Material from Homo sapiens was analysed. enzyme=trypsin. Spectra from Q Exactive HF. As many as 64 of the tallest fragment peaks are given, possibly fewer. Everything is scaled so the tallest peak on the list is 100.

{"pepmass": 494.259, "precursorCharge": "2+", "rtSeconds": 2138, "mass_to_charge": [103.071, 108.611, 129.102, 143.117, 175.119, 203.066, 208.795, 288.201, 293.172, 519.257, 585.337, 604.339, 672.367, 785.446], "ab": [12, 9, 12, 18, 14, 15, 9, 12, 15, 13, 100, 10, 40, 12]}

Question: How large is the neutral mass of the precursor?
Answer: 986.503 Da, calculated as (m/z − 1.00728) × 2.

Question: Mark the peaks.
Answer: y1 +R at 175.119, y2 +I at 288.201, y5 +PAE at 585.337, y5(2+) at 293.172, y6 +S at 672.367, y7 +L at 785.446, b2 +SD at 203.066

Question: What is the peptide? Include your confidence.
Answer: SDLSPAEIR
Assignment confidence: 99%

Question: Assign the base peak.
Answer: That peak, m/z 585.337, is y5: the last 5 residues (PAEIR), charge 1+.

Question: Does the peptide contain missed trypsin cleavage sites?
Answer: None present.

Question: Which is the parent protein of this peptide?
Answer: Sodium/nucleoside cotransporter 1 (SLC28A1, O00337), residues 40 to 48.

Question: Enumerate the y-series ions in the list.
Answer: y1, y2, y5, y6 and y7.